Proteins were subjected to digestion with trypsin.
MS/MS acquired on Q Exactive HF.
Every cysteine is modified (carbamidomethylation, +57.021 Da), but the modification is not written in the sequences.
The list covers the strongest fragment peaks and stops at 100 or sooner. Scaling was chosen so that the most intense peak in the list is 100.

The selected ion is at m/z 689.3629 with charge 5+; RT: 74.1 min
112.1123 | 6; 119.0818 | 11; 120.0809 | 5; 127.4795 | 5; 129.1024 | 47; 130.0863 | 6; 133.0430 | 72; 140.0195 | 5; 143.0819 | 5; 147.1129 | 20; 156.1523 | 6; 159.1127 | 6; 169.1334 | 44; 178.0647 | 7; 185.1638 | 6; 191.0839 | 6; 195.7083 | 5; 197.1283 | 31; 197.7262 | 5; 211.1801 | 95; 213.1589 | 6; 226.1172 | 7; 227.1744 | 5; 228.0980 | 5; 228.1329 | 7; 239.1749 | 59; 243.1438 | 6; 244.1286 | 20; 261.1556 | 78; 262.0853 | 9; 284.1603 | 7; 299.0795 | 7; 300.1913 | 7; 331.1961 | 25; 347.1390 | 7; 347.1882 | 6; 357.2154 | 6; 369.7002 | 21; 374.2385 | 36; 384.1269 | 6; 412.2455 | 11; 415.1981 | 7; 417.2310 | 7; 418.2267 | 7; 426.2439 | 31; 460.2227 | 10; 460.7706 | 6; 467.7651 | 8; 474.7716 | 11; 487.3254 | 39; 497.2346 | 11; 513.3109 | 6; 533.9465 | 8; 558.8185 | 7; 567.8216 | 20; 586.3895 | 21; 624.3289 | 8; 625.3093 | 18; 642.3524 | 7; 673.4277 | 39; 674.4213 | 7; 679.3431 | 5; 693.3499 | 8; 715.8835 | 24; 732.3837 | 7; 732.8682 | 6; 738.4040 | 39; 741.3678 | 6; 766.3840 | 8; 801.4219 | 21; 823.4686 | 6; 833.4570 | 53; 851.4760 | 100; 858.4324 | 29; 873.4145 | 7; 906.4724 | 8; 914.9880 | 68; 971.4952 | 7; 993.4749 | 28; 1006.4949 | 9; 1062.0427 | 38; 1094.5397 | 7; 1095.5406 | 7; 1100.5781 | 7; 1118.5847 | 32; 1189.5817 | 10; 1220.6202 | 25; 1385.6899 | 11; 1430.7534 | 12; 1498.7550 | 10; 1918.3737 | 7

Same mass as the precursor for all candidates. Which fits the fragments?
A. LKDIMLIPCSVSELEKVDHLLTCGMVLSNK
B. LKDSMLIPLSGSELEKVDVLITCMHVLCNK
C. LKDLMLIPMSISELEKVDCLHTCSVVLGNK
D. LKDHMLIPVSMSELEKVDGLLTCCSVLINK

Answer: D
For the b and y ions, the match counts are 3 for A, 3 for B, 4 for C and 22 for D.

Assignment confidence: 99%
Assigned peaks: y1 147.1129, y2 261.1556, y3 374.2385, y4 487.3254, y5 586.3895, y6 673.4277, y7 833.4570, y7^2+ 417.2310, y8 993.4749, y9 1094.5397, b3 357.2154, b5 625.3093, b6 738.4040, b6^2+ 369.7002, b7 851.4760, b7^2+ 426.2439, b8^2+ 474.7716, b10^2+ 567.8216, b13^2+ 741.3678, b19^2+ 1062.0427, b20^2+ 1118.5847, b24^2+ 1385.6899, y1-H2O 129.1024, y1-NH3 130.0863, y2-H2O 243.1438, y2-NH3 244.1286, y21-H2O^2+ 1189.5817, b10-H2O^2+ 558.8185, b11-H2O^2+ 624.3289, b13-H2O^2+ 732.3837, b13-NH3^2+ 732.8682, PV-CO internal 169.1334, VL-CO internal 185.1638, PV internal 197.1283, VL internal 213.1589, LI internal 227.1744, IN internal 228.1329, TC internal 262.0853, PVS internal 284.1603, SVL internal 300.1913, CSV internal 347.1390, PVSM internal 415.1981, CSVL internal 460.2227, imm C(cam) 133.0430, y9 13C 1095.5406